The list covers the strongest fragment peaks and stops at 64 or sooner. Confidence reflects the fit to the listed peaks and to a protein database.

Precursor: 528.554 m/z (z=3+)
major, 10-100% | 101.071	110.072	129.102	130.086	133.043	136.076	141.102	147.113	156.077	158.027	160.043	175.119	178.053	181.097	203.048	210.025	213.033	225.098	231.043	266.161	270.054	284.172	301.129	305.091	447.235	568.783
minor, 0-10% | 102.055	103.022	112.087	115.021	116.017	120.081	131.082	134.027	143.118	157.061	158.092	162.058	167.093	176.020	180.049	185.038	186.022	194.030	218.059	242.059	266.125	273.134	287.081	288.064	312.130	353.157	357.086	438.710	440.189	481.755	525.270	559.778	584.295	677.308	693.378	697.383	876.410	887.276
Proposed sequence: C[+39.9949]SGC[+57.0215]SSHQIHYHK
Confidence in the match: 75%
Runners-up: -
Assignments: immonium Q 101.071, immonium H 110.072, a1 116.017, y1-18 129.102, y1-17 130.086, immonium C(cam) 133.043, immonium Y 136.076, y1 147.113, a2 203.048, b2-18 213.033, b2 231.043, y2-18 266.161, b3-18 270.054, y2 284.172, internal SGC[+57.0215]-18 287.081, b3 288.064, internal SGC[+57.0215] 305.091, internal SSH 312.130, internal SHQ 353.157, internal SSHQ 440.189, y3 447.235, y7^2+ 481.755, y8^2+ 525.270, y9-18^2+ 559.778, y9^2+ 568.783, y4 584.295, y11^2+ 677.308, y5 697.383, b8 887.276

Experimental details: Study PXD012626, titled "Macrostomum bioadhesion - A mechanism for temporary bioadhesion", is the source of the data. Sample species: Macrostomum lignano. Recorded for this sample: strain: DV1; material: adhesive footprints. Digestion was done with trypsin. The spectra come from Q Exactive, and fragmentation was by HCD.